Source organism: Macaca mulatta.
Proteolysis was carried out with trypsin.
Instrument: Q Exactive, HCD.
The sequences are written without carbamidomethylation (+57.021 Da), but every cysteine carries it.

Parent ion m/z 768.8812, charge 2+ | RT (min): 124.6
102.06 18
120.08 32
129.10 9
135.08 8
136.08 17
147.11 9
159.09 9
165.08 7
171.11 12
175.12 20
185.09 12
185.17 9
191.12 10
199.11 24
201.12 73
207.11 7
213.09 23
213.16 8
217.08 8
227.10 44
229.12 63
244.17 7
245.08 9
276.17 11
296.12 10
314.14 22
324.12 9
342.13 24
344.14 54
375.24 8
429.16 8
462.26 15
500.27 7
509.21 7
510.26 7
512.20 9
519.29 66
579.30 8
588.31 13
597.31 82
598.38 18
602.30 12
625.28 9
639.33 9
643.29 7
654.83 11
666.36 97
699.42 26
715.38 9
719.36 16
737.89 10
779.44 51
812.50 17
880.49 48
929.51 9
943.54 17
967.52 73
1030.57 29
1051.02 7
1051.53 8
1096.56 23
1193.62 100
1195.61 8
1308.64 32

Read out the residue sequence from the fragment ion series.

The 2+ precursor ion, m/z 768.8812, has neutral mass 1535.748 Da.

Take water plus a proton (19.018) as the start and read the y series from the C-terminus:
y1 175.12: +156.10 = R
y2 276.17: +101.05 = T
y3 375.24: +99.07 = V
y4 462.26: +87.02 = S
y5 519.29: +57.03 = G
y6 666.36: +147.07 = F
y7 779.44: +113.08 = L/I
y8 880.49: +101.05 = T
y9 967.52: +87.03 = S
y10 1096.56: +129.04 = E
y11 1193.62: +97.06 = P
y12 1308.64: +115.02 = D
Taking the last y ion from MH+ leaves 228.12 = maybe D + L/I, or E + V; order not shown

b series, reading in from the N-terminus, initial value a proton (1.007):
b2 229.12: +228.11 = maybe D + L/I, or E + V, or M + P; order not shown
b3 344.14: +115.02 = D

Sequence with mass gaps: <gap 228.11>DPESTLFGSVTR. I and L are not distinguished.

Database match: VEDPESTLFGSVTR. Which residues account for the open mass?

The gap of 228.11 is VE, calculated 228.111.
Whole peptide: calculated 1535.747 Da, measured 1535.748.

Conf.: near certain, 99%
Peak annotations:
y1: 175.12
y2: 276.17
y3: 375.24
y4: 462.26
y5: 519.29
y6: 666.36
y7: 779.44
y8: 880.49
y9: 967.52
y10: 1096.56
y11: 1193.62
y11^2+: 597.31
y12: 1308.64
y12^2+: 654.83
b2: 229.12
b3: 344.14
y11-H2O^2+: 588.31
a2: 201.12
internal-DP-CO: 185.09
internal-PE-CO: 199.11
internal-DP: 213.09
internal-ES: 217.08
internal-PE: 227.10
internal-ED: 245.08
internal-PES-H2O: 296.12
internal-PES: 314.14
internal-EDP-H2O: 324.12
internal-EDP: 342.13
internal-DPES: 429.16
imm E: 102.06
imm F: 120.08